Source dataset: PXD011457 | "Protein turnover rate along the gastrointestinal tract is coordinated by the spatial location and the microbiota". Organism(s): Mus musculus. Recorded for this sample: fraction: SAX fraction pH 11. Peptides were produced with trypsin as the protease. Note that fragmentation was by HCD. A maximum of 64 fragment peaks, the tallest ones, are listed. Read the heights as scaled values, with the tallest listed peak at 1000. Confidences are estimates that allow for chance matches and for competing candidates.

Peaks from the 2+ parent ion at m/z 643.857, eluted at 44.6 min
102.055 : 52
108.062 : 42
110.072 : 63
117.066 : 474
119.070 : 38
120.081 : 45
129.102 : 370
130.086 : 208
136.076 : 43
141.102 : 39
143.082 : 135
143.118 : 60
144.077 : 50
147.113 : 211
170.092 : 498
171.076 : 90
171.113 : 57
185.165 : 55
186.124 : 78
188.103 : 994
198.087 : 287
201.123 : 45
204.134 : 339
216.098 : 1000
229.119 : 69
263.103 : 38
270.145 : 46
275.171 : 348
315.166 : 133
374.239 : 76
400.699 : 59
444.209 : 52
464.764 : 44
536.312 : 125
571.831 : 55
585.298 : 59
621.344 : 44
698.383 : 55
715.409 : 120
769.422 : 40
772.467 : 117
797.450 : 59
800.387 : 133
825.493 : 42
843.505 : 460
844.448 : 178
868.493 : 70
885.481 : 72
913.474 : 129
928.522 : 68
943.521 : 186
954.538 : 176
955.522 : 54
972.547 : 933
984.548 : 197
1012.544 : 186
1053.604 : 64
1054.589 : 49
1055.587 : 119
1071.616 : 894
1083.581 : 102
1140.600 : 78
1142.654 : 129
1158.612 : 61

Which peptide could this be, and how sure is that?
[+57.0215]-SAVEAERLVAGK, fairly confident

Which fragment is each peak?
y1 (147.11), y2 (204.13), y3 (275.17), y4 (374.24), y7 (772.47), y8 (843.51), y9 (972.55), y10 (1071.62), y10^2 (536.31), y11 (1142.65), y11^2 (571.83), b2 (216.10), b3 (315.17), b4 (444.21), b7 (800.39), b7^2 (400.70), b8 (913.47), b9 (1012.54), b10 (1083.58), b11 (1140.60), y1-H2O (129.10), y1-NH3 (130.09), y2-H2O (186.12), y8-H2O (825.49), y9-H2O (954.54), y9-NH3 (955.52), y10-H2O (1053.60), y10-NH3 (1054.59), b2-H2O (198.09), a1 (117.07), a2 (188.10), a8 (885.48), a9 (984.55), a10 (1055.59), int(AV-CO) (143.12), int(AV) (171.11), int(VE-CO) (201.12), int(VE) (229.12), imm(E) (102.06)

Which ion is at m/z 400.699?
The peak at m/z 400.699 is assigned to b7^2, which represents the first 7 residues (SAVEAER), charge 2+.